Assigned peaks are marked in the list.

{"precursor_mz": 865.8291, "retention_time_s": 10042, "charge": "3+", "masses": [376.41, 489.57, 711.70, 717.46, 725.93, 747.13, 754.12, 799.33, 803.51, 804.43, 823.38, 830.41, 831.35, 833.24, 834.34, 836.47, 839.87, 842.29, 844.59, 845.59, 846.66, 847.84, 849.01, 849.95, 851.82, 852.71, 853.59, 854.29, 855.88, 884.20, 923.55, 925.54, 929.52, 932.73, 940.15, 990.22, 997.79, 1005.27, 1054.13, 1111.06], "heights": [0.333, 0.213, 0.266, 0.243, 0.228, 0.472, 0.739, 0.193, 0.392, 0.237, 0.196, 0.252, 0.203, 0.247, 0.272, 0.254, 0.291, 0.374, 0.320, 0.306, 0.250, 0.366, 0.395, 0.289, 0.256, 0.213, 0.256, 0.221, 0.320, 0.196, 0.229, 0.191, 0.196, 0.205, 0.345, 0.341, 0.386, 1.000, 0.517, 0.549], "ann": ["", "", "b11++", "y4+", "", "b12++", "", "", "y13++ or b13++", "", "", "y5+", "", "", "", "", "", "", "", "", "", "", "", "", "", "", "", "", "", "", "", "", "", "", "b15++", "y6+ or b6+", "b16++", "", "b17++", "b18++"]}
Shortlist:
* (+229.16)-IWHPNISSVTGAIC(+57.02)LDILK(+229.16)	99%
Modifications: a TMT 6/10/11-plex tag on the N-terminus, carbamidomethylation on C14 and a TMT 6/10/11-plex tag on K19
Molecular formula: C113[13C]8H197N27[15N]2O31S
Precursor mass error: -0.2 ppm
Intensity explained: 30%
Cleavages seen: 7 of 18
Protein match: Ubiquitin-conjugating enzyme E2 K (UBE2K, P61086)
Location: 79-97
Measured neutral mass: 2594.465 Da
Stretches of unproven order: I1-G11, I13-C14

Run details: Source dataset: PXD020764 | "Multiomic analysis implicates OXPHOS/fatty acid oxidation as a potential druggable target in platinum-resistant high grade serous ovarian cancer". The biological source of the sample is Homo sapiens. Cell lysates digested, acetyl-lysine peptides enriched with an antibody, TMT-10plex labelled with a pooled bridge channel, analysed by LC-MS/MS on an Orbitrap Fusion. Sample conditions: material: cells; health: high grade serous ovarian cancer; extract: acetyl-lysine peptide enrichment (acetylome); multiplexed conditions: cell line pairs (platinum-sensitive and resistant), carboplatin 8 h, 24 h or vehicle, plus bridge channel. The proteins were cleaved with trypsin. MS2 spectra: CID, acquired on Orbitrap Fusion. The fragment scans are low resolution (about ±0.5 m/z).